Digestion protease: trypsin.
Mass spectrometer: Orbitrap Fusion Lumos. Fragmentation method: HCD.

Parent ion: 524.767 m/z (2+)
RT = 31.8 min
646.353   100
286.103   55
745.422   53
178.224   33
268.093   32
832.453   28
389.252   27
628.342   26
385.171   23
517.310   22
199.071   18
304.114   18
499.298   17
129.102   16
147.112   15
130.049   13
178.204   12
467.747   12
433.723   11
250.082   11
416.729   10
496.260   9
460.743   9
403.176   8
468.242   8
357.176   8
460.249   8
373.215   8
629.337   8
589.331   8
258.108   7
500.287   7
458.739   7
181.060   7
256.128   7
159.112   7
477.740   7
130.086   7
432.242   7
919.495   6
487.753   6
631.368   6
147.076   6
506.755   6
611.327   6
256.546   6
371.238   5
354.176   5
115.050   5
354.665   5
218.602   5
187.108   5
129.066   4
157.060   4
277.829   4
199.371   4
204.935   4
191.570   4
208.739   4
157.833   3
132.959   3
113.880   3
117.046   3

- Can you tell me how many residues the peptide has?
  Residues: 8.

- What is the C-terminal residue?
  Lysine, symbol K.

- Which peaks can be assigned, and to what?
  - 129.10: y1-H2O
- 130.05: b1
- 130.09: y1-NH3
- 147.11: y1
- 159.11: int SV-CO
- 187.11: int SV
- 199.07: b2-H2O
- 258.11: int EQ
- 286.10: b3-H2O
- 304.11: b3
- 357.18: int VEQ
- 371.24: y2-H2O
- 373.22: y5++
- 385.17: b4-H2O
- 389.25: y2
- 403.18: b4
- 416.73: y6++
- 460.25: y7++
- 499.30: y3-H2O
- 500.29: y3-NH3
- 517.31: y3
- 628.34: y4-H2O
- 646.35: y4
- 745.42: y5
- 832.45: y6
- 919.50: y7

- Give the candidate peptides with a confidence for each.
  [Acetyl]-SSSVEQK[GG]K, probability 0.99